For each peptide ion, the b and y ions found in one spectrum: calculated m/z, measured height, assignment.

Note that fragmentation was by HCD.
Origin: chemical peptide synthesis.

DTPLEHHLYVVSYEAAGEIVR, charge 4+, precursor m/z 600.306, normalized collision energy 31
mz=175.12 rel_int=10 id=y1
mz=274.19 rel_int=11 id=y2
mz=322.69 rel_int=10 id=y6^2
mz=387.27 rel_int=19 id=y3
mz=472.24 rel_int=4 id=b8^2
mz=516.31 rel_int=14 id=y4
mz=553.77 rel_int=11 id=b9^2
mz=573.34 rel_int=100 id=y5
mz=603.30 rel_int=22 id=b10^2
mz=644.37 rel_int=43 id=y6
mz=652.84 rel_int=28 id=b11^2
mz=696.35 rel_int=30 id=b12^2
mz=715.41 rel_int=33 id=y7
mz=777.88 rel_int=7 id=b13^2
mz=842.40 rel_int=38 id=b14^2
mz=844.45 rel_int=7 id=y8
mz=877.92 rel_int=12 id=b15^2
mz=943.46 rel_int=5 id=b8
mz=1106.53 rel_int=5 id=b9
mz=1205.59 rel_int=4 id=b10
mz=1304.66 rel_int=6 id=b11

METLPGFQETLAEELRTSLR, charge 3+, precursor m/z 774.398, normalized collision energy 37
mz=175.12 rel_int=12 id=y1
mz=261.09 rel_int=38 id=b2
mz=288.20 rel_int=1 id=y2
mz=362.14 rel_int=30 id=b3
mz=373.24 rel_int=2 id=y6^2
mz=375.24 rel_int=2 id=y3
mz=437.76 rel_int=1 id=y7^2
mz=476.28 rel_int=4 id=y4
mz=537.80 rel_int=2 id=y9^2
mz=594.34 rel_int=1 id=y10^2
mz=644.86 rel_int=9 id=y11^2
mz=709.39 rel_int=7 id=y12^2
mz=745.47 rel_int=3 id=y6
mz=773.42 rel_int=11 id=y13^2
mz=846.95 rel_int=7 id=y14^2
mz=874.51 rel_int=2 id=y7
mz=875.46 rel_int=17 id=y15^2
mz=923.99 rel_int=100 id=y16^2
mz=980.53 rel_int=4 id=y17^2
mz=1003.55 rel_int=1 id=y8
mz=1031.05 rel_int=7 id=y18^2
mz=1074.59 rel_int=2 id=y9
mz=1095.57 rel_int=2 id=y19^2
mz=1187.67 rel_int=2 id=y10
mz=1288.72 rel_int=1 id=y11

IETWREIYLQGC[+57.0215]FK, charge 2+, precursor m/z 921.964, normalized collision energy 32
mz=147.11 rel_int=43 id=y1
mz=243.13 rel_int=25 id=b2
mz=294.18 rel_int=87 id=y2
mz=454.21 rel_int=36 id=y3
mz=511.23 rel_int=100 id=y4
mz=639.29 rel_int=35 id=y5
mz=686.36 rel_int=17 id=b5
mz=752.38 rel_int=32 id=y6
mz=800.90 rel_int=31 id=y12^2
mz=815.40 rel_int=26 id=b6
mz=915.44 rel_int=33 id=y7
mz=928.49 rel_int=43 id=b7
mz=1091.55 rel_int=68 id=b8
mz=1157.57 rel_int=13 id=y9
mz=1204.64 rel_int=71 id=b9
mz=1332.69 rel_int=60 id=b10
mz=1389.72 rel_int=34 id=b11
mz=1549.75 rel_int=27 id=b12